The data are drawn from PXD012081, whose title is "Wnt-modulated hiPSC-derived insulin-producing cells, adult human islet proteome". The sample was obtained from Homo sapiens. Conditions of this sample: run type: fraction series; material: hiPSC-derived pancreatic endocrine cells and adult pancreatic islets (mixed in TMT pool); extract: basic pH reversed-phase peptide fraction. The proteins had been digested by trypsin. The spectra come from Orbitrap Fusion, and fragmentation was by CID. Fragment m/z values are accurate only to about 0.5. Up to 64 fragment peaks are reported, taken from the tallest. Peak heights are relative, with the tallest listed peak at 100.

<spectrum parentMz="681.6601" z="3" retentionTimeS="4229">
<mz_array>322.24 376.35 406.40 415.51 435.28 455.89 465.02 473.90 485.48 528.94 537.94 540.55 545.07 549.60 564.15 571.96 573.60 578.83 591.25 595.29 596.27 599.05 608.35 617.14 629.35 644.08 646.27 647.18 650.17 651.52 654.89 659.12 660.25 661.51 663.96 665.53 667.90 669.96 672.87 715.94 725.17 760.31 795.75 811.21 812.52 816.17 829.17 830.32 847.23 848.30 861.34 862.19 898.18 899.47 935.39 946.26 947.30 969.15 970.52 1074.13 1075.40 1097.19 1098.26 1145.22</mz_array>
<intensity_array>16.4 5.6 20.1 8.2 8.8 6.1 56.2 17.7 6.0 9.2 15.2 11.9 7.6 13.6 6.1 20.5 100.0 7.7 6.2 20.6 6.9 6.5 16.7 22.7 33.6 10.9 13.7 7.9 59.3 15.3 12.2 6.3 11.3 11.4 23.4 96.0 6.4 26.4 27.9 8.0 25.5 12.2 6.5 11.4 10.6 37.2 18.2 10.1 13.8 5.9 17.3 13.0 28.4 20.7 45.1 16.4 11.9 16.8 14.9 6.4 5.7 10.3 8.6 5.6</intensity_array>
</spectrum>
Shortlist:
#1 [TMT6plex]-GAEDGTSVQASESC[Carbamidomethyl]LFR, probability 0.99
Modified residues: a TMT 6/10/11-plex tag on the N-terminus and carbamidomethylation on C14
Theoretical neutral mass: 2041.9578 Da
Protein match: NPC intracellular cholesterol transporter 1 (NPC1, O15118)
Protein positions: 803-819
Species: Homo sapiens
Residues whose order the peaks leave open: G1-G5, E12-S13
Peak identities:
322.24 → y2
435.28 → y3
473.90 → b8^2+
537.94 → b9^2+
549.60 → y9^2+
564.15 → b10-H2O^2+
573.60 → b10^2+
595.29 → y4
596.27 → y4 isotope
617.14 → b11^2+
659.12 → b5
725.17 → b13^2+
760.31 → b6
795.75 → b14-H2O^2+
811.21 → y6
829.17 → b7-H2O
830.32 → b7-H2O isotope
847.23 → b7
848.30 → b7 isotope
861.34 → b15^2+
898.18 → y7
935.39 → b16^2+
946.26 → b8
947.30 → b8 isotope
969.15 → y8
1097.19 → y9
1098.26 → y9 isotope
1145.22 → b10